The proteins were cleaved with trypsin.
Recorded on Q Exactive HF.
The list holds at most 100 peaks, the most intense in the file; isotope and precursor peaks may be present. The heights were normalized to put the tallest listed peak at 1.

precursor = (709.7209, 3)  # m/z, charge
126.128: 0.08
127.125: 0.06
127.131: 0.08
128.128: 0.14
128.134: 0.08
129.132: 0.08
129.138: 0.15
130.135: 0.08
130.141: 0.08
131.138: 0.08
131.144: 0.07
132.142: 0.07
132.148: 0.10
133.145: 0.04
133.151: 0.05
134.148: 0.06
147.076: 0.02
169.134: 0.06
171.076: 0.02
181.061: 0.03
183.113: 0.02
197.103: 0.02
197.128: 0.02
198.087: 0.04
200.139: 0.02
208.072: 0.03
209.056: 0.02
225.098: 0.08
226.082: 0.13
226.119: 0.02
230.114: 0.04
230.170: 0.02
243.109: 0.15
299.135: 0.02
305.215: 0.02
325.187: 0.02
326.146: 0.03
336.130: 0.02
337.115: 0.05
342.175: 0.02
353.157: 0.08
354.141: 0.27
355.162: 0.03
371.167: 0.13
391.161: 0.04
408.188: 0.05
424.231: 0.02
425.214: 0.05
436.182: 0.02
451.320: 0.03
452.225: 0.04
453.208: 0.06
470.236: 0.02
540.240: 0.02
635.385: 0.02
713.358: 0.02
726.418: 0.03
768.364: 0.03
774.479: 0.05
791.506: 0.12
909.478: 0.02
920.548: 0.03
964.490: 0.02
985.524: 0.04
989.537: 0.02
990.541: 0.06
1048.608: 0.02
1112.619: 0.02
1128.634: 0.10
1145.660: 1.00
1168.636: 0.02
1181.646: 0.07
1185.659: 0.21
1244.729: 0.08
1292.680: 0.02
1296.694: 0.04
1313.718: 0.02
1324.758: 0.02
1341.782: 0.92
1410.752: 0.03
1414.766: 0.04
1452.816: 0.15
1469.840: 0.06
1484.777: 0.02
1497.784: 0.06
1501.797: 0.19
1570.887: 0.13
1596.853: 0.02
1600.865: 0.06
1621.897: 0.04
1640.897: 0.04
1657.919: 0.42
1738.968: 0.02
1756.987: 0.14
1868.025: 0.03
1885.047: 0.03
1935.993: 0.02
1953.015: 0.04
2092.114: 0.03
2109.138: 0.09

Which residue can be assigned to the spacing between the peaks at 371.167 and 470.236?
The match is valine (V): gap 99.069, residue mass 99.068.

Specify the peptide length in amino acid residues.
16 residues in total.

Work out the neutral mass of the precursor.
That works out to 2126.141 Da: (m/z − 1.00728) × 3.

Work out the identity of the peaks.
451.32 y1 +K(+304.21)
791.51 y4 +PSR
920.55 y5 +E
1048.61 y6 +Q
1145.66 y7 +P
1244.73 y8 +V
1341.78 y9 +P
1469.84 y10 +Q
1570.89 y11 +T
1657.92 y12 +S
1756.99 y13 +V
1885.05 y14 +Q
243.11 b2 +QN
371.17 b3 +Q
470.24 b4 +V
774.48 y4-NH3
1128.63 y7-NH3
1324.76 y9-NH3
1452.82 y10-NH3
726.42 y10-H2O^2+
1640.90 y12-NH3
1738.97 y13-H2O
1868.03 y14-NH3
225.10 b2-H2O
226.08 b2-NH3
353.16 b3-H2O
354.14 b3-NH3
452.23 b4-H2O
453.21 b4-NH3
540.24 b5-NH3
768.36 b7-H2O
964.49 b9-H2O
169.13 internal PV-CO
197.13 internal PV
226.12 internal QP
230.11 internal TQ
325.19 internal QPV
342.18 internal NQV
355.16 internal PQE
305.22 tag ion
126.13 tag reporter
127.13 tag reporter
127.13 tag reporter
128.13 tag reporter
128.13 tag reporter
129.13 tag reporter
129.14 tag reporter
130.14 tag reporter
130.14 tag reporter
131.14 tag reporter
131.14 tag reporter
132.14 tag reporter
132.15 tag reporter
133.15 tag reporter
133.15 tag reporter
134.15 tag reporter

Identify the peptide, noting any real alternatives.
QNQVSTQPVPQEPSRK(+304.21)
Confidence: secure

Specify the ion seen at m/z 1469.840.
That's y10 at m/z 1469.840, in other words the last 10 residues (QPVPQEPSRK), charge 1+.

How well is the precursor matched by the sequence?
Theoretical m/z 709.7208; mass error +0.2 ppm.

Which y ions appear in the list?
y1, y4, y5, y6, y7, y8, y9, y10, y11, y12, y13 and y14.

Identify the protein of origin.
RCG53354 (rCG_53354, A6JMY4), residues 605 to 620; number of other genes with the same peptide: 1.